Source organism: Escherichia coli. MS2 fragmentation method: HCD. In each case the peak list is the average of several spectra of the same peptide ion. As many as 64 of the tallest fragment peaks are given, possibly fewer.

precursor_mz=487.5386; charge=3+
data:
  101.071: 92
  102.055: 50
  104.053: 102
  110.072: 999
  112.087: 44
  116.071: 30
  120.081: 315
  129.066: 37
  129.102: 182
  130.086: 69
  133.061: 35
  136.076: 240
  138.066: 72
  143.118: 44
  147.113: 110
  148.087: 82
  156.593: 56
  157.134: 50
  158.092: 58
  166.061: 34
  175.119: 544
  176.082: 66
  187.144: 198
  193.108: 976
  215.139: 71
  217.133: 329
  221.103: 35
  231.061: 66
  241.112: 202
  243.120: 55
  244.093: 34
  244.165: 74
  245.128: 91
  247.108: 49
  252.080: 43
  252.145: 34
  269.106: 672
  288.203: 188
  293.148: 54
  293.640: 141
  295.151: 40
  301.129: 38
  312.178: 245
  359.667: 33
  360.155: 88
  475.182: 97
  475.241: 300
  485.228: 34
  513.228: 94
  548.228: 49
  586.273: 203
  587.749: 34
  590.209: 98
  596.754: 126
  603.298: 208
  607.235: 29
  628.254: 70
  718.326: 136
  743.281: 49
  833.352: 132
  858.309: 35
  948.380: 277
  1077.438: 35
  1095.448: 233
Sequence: HMPFDDDQYHR 0.99
Modified residues: none; Theoretical neutral mass: 1459.5939 Da; Share of listed intensity explained: 71%; Residues whose order the peaks leave open: H1-M2
Identified fragments:
Imm-Q: 101.071
Imm-M: 104.053
Imm-H: 110.072
Imm-R-NH3: 112.087
Imm-F: 120.081
Imm-Y: 136.076
y2^2: 156.593
y1-NH3: 158.092
y1: 175.119
int. PF-CO: 217.133
int. DD: 231.061
a2: 241.112
int. DQ: 244.093
int. PF: 245.128
b2: 269.106
y4-NH3^2: 293.640
y2-NH3: 295.151
int. YH: 301.129
y2: 312.178
y5^2: 359.667
int. PFD: 360.155
int. PFDD: 475.182
y3: 475.241
a4: 485.228
b4: 513.228
y8^2: 548.228
y4-NH3: 586.273
y9-H2O^2: 587.749
int. PFDDD: 590.209
y9^2: 596.754
y4: 603.298
b5: 628.254
y5: 718.326
b6: 743.281
y6: 833.352
b7: 858.309
y7: 948.380
y8-H2O: 1077.438
y8: 1095.448